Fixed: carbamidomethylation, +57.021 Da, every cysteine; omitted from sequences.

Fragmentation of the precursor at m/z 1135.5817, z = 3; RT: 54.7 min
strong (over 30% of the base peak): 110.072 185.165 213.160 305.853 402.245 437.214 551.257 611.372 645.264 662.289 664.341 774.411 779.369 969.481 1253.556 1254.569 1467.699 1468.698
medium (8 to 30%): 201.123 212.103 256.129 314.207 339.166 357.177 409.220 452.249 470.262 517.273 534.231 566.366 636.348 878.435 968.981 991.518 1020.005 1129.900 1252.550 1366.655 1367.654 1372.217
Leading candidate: LGEHNIEVLEGNEQFIN(+0.98)AAKIIRHPQYDR
Confidence: 15%
Other candidates: LGEHNIEVLEGN(+0.98)EQFINAAKIIRHPQYDR [10%]; LGEHNIEVLEGNEQFINAAKIIRHPQ(+0.98)YDR [10%]; LGEHNIEVLEGNEQ(+0.98)FINAAKIIRHPQYDR [10%]
Measured neutral mass: 3403.723 Da
Matched peaks, taking the likeliest candidate: Imm-H at 110.072, int NIE-H2O at 339.166, int NIE at 357.177, a4 at 409.220, b4 at 437.214, b5-NH3 at 534.231, b5 at 551.257, a6 at 636.348, b6 at 664.341, b17++ at 969.481, parent-NH3+++ at 1129.900

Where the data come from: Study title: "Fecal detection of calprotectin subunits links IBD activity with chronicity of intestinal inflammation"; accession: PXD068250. Material from Homo sapiens was analysed. The proteins underwent trypsin digestion. Mass spectrometer: Orbitrap Eclipse. Fragmentation method: HCD.